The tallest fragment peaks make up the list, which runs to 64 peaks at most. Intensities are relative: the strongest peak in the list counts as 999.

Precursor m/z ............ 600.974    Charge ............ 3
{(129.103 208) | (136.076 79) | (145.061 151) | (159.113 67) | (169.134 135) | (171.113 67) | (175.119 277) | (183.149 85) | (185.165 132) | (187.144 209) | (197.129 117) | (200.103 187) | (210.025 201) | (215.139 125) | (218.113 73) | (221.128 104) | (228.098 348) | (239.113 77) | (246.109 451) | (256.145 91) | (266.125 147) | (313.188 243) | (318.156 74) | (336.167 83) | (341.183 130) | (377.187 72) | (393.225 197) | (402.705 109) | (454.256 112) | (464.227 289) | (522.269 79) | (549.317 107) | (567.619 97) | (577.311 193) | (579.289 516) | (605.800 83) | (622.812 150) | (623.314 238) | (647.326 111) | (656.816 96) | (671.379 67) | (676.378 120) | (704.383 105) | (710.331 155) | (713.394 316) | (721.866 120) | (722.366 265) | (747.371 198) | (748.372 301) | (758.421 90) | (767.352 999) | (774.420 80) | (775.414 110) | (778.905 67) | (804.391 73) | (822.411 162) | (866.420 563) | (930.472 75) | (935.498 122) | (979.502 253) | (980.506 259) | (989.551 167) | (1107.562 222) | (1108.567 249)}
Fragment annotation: 175.119 (y1), 393.225 (y3), 522.269 (y4), 579.289 (y5), 710.331 (y6), 767.352 (y7), 866.420 (y8), 979.502 (y9), 1107.562 (y10), 622.812 (y11(2+)), 721.866 (y13(2+)), 145.061 (b2), 246.109 (b3), 822.411 (b8), 935.498 (b9), 228.098 (b3-H2O), 341.183 (b4-H2O), 402.705 (b8-H2O(2+)), 218.113 (a3), 187.144 (int(TL-CO)), 197.129 (int(TL-H2O)), 215.139 (int(TL)), 239.113 (int(TH)), 266.125 (int(HQ)), 318.156 (int(PTH-H2O)), 336.167 (int(PTH)), 464.227 (int(PTHQ)), 577.311 (int(PTHQI)), 676.378 (int(PTHQIV)), 980.506 (y9 13C), 1108.567 (y10 13C)
Top candidate: SGTLPTHQIVGMGEAFR
Reliability: secure
Next best: none found
Theoretical neutral mass: 1799.8989 Da | Intensity explained: 61% | Measured neutral mass: 1799.900 Da

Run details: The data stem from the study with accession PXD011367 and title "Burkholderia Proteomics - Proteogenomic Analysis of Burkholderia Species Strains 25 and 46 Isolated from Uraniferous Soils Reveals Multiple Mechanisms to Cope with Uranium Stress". Sampled organism(s): Burkholderia sp. H5.7(2011). Sample details: strain: SRS-46; genome: SAMN08567954; material: cells; treatment: untreated (no uranium); dose: 0 µM uranium; time: 1 day; medium: 4 M medium with 0.04% yeast extract. enzyme=trypsin. The experiment used Q Exactive as its mass spectrometer.